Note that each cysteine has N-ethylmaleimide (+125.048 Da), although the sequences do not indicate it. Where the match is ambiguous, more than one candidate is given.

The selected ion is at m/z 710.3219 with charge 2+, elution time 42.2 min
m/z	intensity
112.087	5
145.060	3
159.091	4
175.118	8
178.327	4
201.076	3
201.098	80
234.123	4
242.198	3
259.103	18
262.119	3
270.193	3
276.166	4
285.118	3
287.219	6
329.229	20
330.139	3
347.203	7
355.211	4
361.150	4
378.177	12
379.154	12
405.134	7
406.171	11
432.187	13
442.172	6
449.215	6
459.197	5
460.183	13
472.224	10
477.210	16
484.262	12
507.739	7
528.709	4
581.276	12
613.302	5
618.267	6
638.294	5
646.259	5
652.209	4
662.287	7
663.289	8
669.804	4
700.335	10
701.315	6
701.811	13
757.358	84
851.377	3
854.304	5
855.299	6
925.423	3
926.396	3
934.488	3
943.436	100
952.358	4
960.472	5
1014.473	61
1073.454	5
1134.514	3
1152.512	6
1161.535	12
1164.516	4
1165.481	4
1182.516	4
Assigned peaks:
175.12	y1
276.17	y2
347.20	y3
484.26	y4
613.30	y5
700.34	y6
757.36	y7
943.44	y8
472.22	y8(2+)
1014.47	y9
507.74	y9(2+)
1161.54	y10
581.28	y10(2+)
638.29	y11(2+)
145.06	b2
259.10	b3
406.17	b4
477.21	b5
663.29	b6
925.42	y8-18
459.20	b5-18
460.18	b5-17
646.26	b6-17
528.71	b10-17(2+)
378.18	a4
449.22	a5
701.32	prec-18(2+)
701.81	prec-17(2+)
234.12	int NF-28
262.12	int NF
112.09	immonium R-17
159.09	immonium W
First choice: SGNFAWGSEHATR (very high, 99%)
Chemical formula: C61H86N20O20 | Monoisotopic mass: 1418.6327 Da | Matched intensity: 66% | Bonds covered: 11 of 12 | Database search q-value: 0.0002 | Neutral mass: 1418.629 Da | Residues the ladder does not order: S1-G2

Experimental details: Species in the dataset: Yarrowia lipolytica and Rhodotorula toruloides. Conditions of this sample: strain: IFO0880; material: cells; method: label-free data-dependent acquisition, Orbitrap Fusion Lumos. The sample was digested using trypsin. Fragmentation method: HCD.